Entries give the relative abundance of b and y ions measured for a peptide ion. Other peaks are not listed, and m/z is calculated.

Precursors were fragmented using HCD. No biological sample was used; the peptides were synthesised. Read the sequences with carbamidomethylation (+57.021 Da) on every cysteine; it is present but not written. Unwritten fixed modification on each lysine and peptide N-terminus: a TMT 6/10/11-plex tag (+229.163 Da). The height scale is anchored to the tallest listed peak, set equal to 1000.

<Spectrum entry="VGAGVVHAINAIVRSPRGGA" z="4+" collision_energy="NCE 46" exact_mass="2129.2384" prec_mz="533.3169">
<peak_list>
  <Peak moz="229.130" I="20" ann="y5++"/>
  <Peak moz="329.239" I="130" ann="b1"/>
  <Peak moz="350.696" I="30" ann="y7++"/>
  <Peak moz="360.199" I="100" ann="y4"/>
  <Peak moz="386.260" I="70" ann="b2"/>
  <Peak moz="400.230" I="40" ann="y8++"/>
  <Peak moz="425.261" I="200" ann="b7++"/>
  <Peak moz="456.772" I="50" ann="y9++"/>
  <Peak moz="457.297" I="150" ann="b3"/>
  <Peak moz="460.779" I="90" ann="b8++"/>
  <Peak moz="473.604" I="20" ann="y14+++"/>
  <Peak moz="492.291" I="110" ann="y10++"/>
  <Peak moz="514.319" I="1000" ann="b4"/>
  <Peak moz="517.321" I="30" ann="b9++"/>
  <Peak moz="544.284" I="50" ann="y6"/>
  <Peak moz="549.312" I="230" ann="y11++"/>
  <Peak moz="574.343" I="60" ann="b10++"/>
  <Peak moz="605.854" I="270" ann="y12++"/>
  <Peak moz="609.861" I="50" ann="b11++"/>
  <Peak moz="613.387" I="920" ann="b5"/>
  <Peak moz="641.373" I="380" ann="y13++"/>
  <Peak moz="700.385" I="50" ann="y7"/>
  <Peak moz="709.902" I="90" ann="y14++"/>
  <Peak moz="712.456" I="590" ann="b6"/>
  <Peak moz="759.437" I="20" ann="y15++"/>
  <Peak moz="799.453" I="60" ann="y8"/>
  <Peak moz="912.537" I="30" ann="y9"/>
  <Peak moz="983.574" I="20" ann="y10"/>
  <Peak moz="1097.617" I="30" ann="y11"/>
</peak_list>
</Spectrum>

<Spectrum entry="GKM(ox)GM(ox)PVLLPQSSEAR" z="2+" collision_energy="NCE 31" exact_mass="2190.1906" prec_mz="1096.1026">
<peak_list>
  <Peak moz="175.119" I="235" ann="y1"/>
  <Peak moz="246.156" I="412" ann="y2"/>
  <Peak moz="287.192" I="29" ann="b1"/>
  <Peak moz="375.199" I="29" ann="y3"/>
  <Peak moz="462.231" I="59" ann="y4"/>
  <Peak moz="549.263" I="59" ann="y5"/>
  <Peak moz="644.450" I="177" ann="b2"/>
  <Peak moz="709.419" I="59" ann="b9++"/>
  <Peak moz="774.374" I="1000" ann="y7"/>
  <Peak moz="791.485" I="88" ann="b3"/>
  <Peak moz="887.458" I="294" ann="y8"/>
  <Peak moz="953.010" I="59" ann="y15++"/>
  <Peak moz="995.542" I="147" ann="b5"/>
  <Peak moz="1000.542" I="235" ann="y9"/>
  <Peak moz="1191.663" I="59" ann="b7"/>
  <Peak moz="1196.663" I="441" ann="y11"/>
  <Peak moz="1304.747" I="88" ann="b8"/>
  <Peak moz="1400.720" I="59" ann="y13"/>
  <Peak moz="1417.831" I="177" ann="b9"/>
  <Peak moz="1946.049" I="29" ann="b14"/>
</peak_list>
</Spectrum>

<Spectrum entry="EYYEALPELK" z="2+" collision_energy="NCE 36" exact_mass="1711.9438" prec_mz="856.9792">
<peak_list>
  <Peak moz="359.213" I="330" ann="b1"/>
  <Peak moz="376.276" I="270" ann="y1"/>
  <Peak moz="489.360" I="260" ann="y2"/>
  <Peak moz="522.276" I="250" ann="b2"/>
  <Peak moz="618.402" I="30" ann="y3"/>
  <Peak moz="685.339" I="180" ann="b3"/>
  <Peak moz="715.455" I="1000" ann="y4"/>
  <Peak moz="814.382" I="470" ann="b4"/>
  <Peak moz="828.539" I="160" ann="y5"/>
  <Peak moz="885.419" I="630" ann="b5"/>
  <Peak moz="899.576" I="140" ann="y6"/>
  <Peak moz="998.503" I="510" ann="b6"/>
  <Peak moz="1028.619" I="90" ann="y7"/>
  <Peak moz="1191.682" I="90" ann="y8"/>
  <Peak moz="1224.599" I="70" ann="b8"/>
  <Peak moz="1337.683" I="30" ann="b9"/>
  <Peak moz="1354.746" I="70" ann="y9"/>
</peak_list>
</Spectrum>

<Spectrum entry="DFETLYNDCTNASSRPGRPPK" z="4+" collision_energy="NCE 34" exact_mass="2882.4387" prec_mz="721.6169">
<peak_list>
  <Peak moz="345.197" I="50" ann="b1"/>
  <Peak moz="376.276" I="30" ann="y1"/>
  <Peak moz="427.924" I="20" ann="y10+++"/>
  <Peak moz="440.782" I="20" ann="y6++"/>
  <Peak moz="473.328" I="10" ann="y2"/>
  <Peak moz="552.965" I="90" ann="y13+++"/>
  <Peak moz="570.381" I="40" ann="y3"/>
  <Peak moz="621.308" I="30" ann="b3"/>
  <Peak moz="629.322" I="10" ann="y15+++"/>
  <Peak moz="683.676" I="10" ann="y16+++"/>
  <Peak moz="698.405" I="20" ann="y11++"/>
  <Peak moz="721.371" I="200" ann="y17+++"/>
  <Peak moz="722.356" I="1000" ann="b4"/>
  <Peak moz="748.928" I="20" ann="y12++"/>
  <Peak moz="755.053" I="10" ann="y18+++"/>
  <Peak moz="772.029" I="30" ann="b18+++"/>
  <Peak moz="828.944" I="20" ann="y13++"/>
  <Peak moz="835.440" I="70" ann="b5"/>
  <Peak moz="847.090" I="10" ann="y20+++"/>
  <Peak moz="943.479" I="20" ann="y15++"/>
  <Peak moz="998.503" I="20" ann="b6"/>
  <Peak moz="1025.010" I="10" ann="y16++"/>
  <Peak moz="1227.573" I="20" ann="b8"/>
</peak_list>
</Spectrum>

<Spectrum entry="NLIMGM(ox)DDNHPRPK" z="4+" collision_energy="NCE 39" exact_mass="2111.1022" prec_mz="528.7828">
<peak_list>
  <Peak moz="344.213" I="480" ann="b1"/>
  <Peak moz="363.745" I="210" ann="y4++"/>
  <Peak moz="376.276" I="200" ann="y1"/>
  <Peak moz="432.274" I="100" ann="y5++"/>
  <Peak moz="457.297" I="1000" ann="b2"/>
  <Peak moz="473.328" I="200" ann="y2"/>
  <Peak moz="489.296" I="320" ann="y6++"/>
  <Peak moz="546.809" I="210" ann="y7++"/>
  <Peak moz="570.381" I="430" ann="b3"/>
  <Peak moz="604.323" I="240" ann="y8++"/>
  <Peak moz="701.422" I="70" ann="b4"/>
  <Peak moz="706.351" I="130" ann="y10++"/>
  <Peak moz="726.482" I="70" ann="y4"/>
  <Peak moz="758.443" I="50" ann="b5"/>
  <Peak moz="771.871" I="40" ann="y11++"/>
</peak_list>
</Spectrum>

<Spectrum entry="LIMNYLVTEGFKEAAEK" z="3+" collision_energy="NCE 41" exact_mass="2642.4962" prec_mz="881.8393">
<peak_list>
  <Peak moz="343.254" I="1000" ann="b1"/>
  <Peak moz="376.276" I="360" ann="y1"/>
  <Peak moz="456.338" I="540" ann="b2"/>
  <Peak moz="505.318" I="140" ann="y2"/>
  <Peak moz="567.350" I="50" ann="y6++"/>
  <Peak moz="576.355" I="170" ann="y3"/>
  <Peak moz="587.379" I="270" ann="b3"/>
  <Peak moz="640.884" I="30" ann="y7++"/>
  <Peak moz="647.393" I="250" ann="y4"/>
  <Peak moz="669.395" I="160" ann="y8++"/>
  <Peak moz="701.422" I="500" ann="b4"/>
  <Peak moz="733.916" I="20" ann="y9++"/>
  <Peak moz="776.435" I="160" ann="y5"/>
  <Peak moz="784.440" I="70" ann="y10++"/>
  <Peak moz="833.974" I="80" ann="y11++"/>
  <Peak moz="864.485" I="390" ann="b5"/>
  <Peak moz="890.516" I="30" ann="y12++"/>
  <Peak moz="934.541" I="50" ann="b12++"/>
  <Peak moz="977.569" I="280" ann="b6"/>
  <Peak moz="999.063" I="40" ann="b13++"/>
  <Peak moz="1029.070" I="20" ann="y14++"/>
  <Peak moz="1034.581" I="30" ann="b14++"/>
  <Peak moz="1076.638" I="110" ann="b7"/>
  <Peak moz="1094.590" I="20" ann="y15++"/>
  <Peak moz="1133.693" I="60" ann="y6"/>
  <Peak moz="1177.685" I="30" ann="b8"/>
  <Peak moz="1337.783" I="70" ann="y8"/>
  <Peak moz="1466.826" I="20" ann="y9"/>
  <Peak moz="1510.818" I="40" ann="b11"/>
  <Peak moz="1567.873" I="70" ann="y10"/>
  <Peak moz="1666.942" I="40" ann="y11"/>
  <Peak moz="1780.026" I="20" ann="y12"/>
</peak_list>
</Spectrum>